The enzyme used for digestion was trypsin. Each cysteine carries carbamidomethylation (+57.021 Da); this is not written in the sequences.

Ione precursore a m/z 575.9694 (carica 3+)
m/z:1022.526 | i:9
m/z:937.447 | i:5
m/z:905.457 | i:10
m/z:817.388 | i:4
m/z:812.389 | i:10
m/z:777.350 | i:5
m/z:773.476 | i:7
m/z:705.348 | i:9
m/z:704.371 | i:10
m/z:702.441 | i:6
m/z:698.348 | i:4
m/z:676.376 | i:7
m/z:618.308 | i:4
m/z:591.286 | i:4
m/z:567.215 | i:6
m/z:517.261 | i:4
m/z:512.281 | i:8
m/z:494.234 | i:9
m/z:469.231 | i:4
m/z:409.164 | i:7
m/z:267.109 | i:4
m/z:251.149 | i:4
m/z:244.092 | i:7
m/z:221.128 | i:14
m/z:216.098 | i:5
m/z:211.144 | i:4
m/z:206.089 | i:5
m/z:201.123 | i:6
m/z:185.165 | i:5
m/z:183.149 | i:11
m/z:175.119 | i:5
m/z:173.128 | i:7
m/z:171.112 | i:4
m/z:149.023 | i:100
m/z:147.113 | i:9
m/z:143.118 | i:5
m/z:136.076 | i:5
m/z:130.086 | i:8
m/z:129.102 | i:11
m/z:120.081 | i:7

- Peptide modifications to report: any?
  Nope.

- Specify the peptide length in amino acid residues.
  It has 15 residues.

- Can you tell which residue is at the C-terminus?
  The residue is lysine (K).

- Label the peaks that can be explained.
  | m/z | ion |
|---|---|
| 147.11 | y1 +K |
| 512.28 | y4 +HEV |
| 698.35 | y6 +AD |
| 812.39 | y7 +N |
| 1022.53 | y9 +PL |
| 244.09 | b2 +NE |
| 494.23 | b4 +IH |
| 591.29 | b5 +P |
| 704.37 | b6 +I |
| 129.10 | y1-H2O |
| 130.09 | y1-NH3 |
| 216.10 | a2 |
| 676.38 | a6 |

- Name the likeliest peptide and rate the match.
  NEIHPIPLNADHEVK 99%

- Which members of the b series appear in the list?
  b2, b4, b5 and b6.

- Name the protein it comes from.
  dihydropyrimidinase (A0A3Q0KUM2), residues 26 to 40 (other genes whose proteins hold it: 1).

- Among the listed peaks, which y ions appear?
  y1, y4, y6, y7 and y9.

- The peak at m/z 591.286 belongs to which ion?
  The peak at m/z 591.286 comes from b5, that is, the first 5 residues (NEIHP), charge 1+.